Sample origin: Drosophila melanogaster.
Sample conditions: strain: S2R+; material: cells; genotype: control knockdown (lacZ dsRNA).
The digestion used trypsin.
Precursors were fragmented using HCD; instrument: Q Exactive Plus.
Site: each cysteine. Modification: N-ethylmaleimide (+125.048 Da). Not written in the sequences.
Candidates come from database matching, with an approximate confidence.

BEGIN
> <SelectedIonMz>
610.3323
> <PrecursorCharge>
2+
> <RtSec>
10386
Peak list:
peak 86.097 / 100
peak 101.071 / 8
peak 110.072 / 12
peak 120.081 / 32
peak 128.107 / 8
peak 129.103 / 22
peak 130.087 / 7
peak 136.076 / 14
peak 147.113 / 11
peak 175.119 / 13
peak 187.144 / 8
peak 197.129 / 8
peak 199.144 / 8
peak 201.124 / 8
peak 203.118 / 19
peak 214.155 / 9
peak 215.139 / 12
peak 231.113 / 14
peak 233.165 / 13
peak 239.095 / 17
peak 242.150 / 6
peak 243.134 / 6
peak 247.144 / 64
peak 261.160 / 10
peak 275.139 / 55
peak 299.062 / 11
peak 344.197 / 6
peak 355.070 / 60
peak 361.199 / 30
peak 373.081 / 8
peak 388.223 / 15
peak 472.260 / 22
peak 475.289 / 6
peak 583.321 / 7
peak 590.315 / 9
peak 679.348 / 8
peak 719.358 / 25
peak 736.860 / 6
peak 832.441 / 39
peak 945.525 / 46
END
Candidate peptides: {"[+26.0157]-TFLIEDQSLK": 0.60}
Observed mass: 1218.650 Da
What each peak is: 86.097 is immonium L/I, 247.144 is a2, 275.139 is b2, 945.525 is y8, 832.441 is y7, 120.081 is immonium F, 719.358 is y6, 129.103 is y1-18, 388.223 is b3, 233.165 is int. FL-28, 215.139 is int. IE-28, 147.113 is y1, 261.160 is int. FL, 590.315 is y5, 201.124 is int. SL, 101.071 is immonium Q, 130.087 is y1-17, 475.289 is y4, 243.134 is int. IE